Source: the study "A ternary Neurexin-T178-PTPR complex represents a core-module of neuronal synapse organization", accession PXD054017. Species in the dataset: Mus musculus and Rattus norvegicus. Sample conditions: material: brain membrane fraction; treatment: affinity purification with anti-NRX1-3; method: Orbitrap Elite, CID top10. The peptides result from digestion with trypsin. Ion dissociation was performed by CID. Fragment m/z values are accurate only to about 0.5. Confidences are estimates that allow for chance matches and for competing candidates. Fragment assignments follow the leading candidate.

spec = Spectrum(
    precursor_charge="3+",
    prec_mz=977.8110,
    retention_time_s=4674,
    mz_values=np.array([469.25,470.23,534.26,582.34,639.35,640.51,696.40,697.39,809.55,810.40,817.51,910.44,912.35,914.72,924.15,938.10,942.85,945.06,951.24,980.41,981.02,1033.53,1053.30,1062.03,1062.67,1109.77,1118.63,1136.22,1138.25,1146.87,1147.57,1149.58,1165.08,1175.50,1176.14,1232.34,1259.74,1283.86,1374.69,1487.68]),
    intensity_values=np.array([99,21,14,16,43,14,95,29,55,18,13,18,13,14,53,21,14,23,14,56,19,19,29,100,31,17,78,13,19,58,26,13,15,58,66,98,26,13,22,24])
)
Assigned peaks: 469.25 y4 | 470.23 y4+i | 534.26 b5 | 582.34 y5 | 639.35 y6 | 640.51 y6+i | 696.40 y7 | 697.39 y7+i | 809.55 y8 | 810.40 y8+i | 817.51 b8 | 924.15 b17²⁺ | 980.41 b18²⁺ | 1033.53 b10 | 1053.30 b19-H2O²⁺ | 1062.03 b19²⁺ | 1109.77 b20-H2O²⁺ | 1118.63 b20²⁺ | 1138.25 b21-H2O²⁺ | 1146.87 b21²⁺ | 1175.50 b22²⁺ | 1232.34 b23²⁺ | 1259.74 b12 | 1374.69 b13 | 1487.68 b14
Match: TPYTAPGESEILDLDDELYLGGLPE[Dehydrated]NK, 35%